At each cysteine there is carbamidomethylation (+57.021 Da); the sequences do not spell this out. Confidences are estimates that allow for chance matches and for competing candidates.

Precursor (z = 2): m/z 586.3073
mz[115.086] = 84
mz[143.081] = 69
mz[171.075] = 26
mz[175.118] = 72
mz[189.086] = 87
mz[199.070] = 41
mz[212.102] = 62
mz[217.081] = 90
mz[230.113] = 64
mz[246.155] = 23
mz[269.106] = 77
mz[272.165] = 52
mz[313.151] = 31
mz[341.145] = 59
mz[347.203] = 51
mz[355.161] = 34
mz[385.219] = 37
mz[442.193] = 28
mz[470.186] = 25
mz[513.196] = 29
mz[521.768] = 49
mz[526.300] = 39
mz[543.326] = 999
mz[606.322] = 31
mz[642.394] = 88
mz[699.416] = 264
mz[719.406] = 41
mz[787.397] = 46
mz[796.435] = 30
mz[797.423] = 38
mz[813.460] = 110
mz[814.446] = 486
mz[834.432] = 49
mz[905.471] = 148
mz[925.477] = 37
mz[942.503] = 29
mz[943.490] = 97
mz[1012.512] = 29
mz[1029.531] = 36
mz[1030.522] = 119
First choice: AASENGVPVTAR - confident
Modifications: none
Chemical formula: C48H82N16O18
Precursor error: +0.6 ppm
Matched intensity: 63%
Peak annotations: 175.12 is y1, 246.16 is y2, 347.20 is y3, 543.33 is y5, 642.39 is y6, 699.42 is y7, 813.46 is y8, 942.50 is y9, 1029.53 is y10, 143.08 is b2, 230.11 is b3, 526.30 is y5-17, 796.44 is y8-17, 925.48 is y9-17, 1012.51 is y10-17, 212.10 is b3-18, 341.15 is b4-18, 513.20 is b6-17, 115.09 is a2, 189.09 is internal SE-28, 199.07 is internal SE-18, 217.08 is internal SE
Probable second peptide in the scan: MHADLAATTSR [z=2] - 269.11 is b2, 606.32 is y6, 719.41 is y7, 834.43 is y8, 905.47 is y9

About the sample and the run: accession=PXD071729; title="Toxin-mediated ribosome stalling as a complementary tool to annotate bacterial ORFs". In terms of species, the sample is from Mycobacterium tuberculosis H37Rv. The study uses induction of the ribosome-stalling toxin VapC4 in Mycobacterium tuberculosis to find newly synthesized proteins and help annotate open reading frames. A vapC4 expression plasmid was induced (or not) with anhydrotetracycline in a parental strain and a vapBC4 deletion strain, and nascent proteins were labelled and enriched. Digest: trypsin. Run on Orbitrap Eclipse.